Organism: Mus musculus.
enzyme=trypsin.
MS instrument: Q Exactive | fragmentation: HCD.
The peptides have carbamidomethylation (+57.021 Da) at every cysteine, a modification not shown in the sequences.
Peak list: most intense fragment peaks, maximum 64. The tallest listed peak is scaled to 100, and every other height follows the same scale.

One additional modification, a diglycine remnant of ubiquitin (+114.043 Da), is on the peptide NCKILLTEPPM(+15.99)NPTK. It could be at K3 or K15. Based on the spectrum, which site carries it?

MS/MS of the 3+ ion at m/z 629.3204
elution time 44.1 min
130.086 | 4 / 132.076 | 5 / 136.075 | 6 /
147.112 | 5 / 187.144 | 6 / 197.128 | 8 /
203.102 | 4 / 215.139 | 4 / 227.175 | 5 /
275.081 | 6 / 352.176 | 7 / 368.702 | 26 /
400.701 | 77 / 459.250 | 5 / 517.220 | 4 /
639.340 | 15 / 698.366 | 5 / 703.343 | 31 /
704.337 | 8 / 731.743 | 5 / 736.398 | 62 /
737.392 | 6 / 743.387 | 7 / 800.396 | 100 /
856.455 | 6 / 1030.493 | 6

Agreement with y7++ at 400.701, y6 at 703.343 and y7 at 800.396 is found for K3 but not for K15. K3 is the site: NCK(+114.04)ILLTEPPM(+15.99)NPTK.

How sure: 0.99
Matched peaks:
130.086,y1-NH3
147.112,y1
187.144,int(LT-CO)
197.128,int(LT-H2O)
215.139,int(LT)
227.175,int(IL)
275.081,b2
352.176,y6++
368.702,y7-CH4SO++
400.701,y7++
459.250,y4
517.220,b3
703.343,y6
736.398,y7-CH4SO
743.387,b5
800.396,y7
856.455,b6
1030.493,y9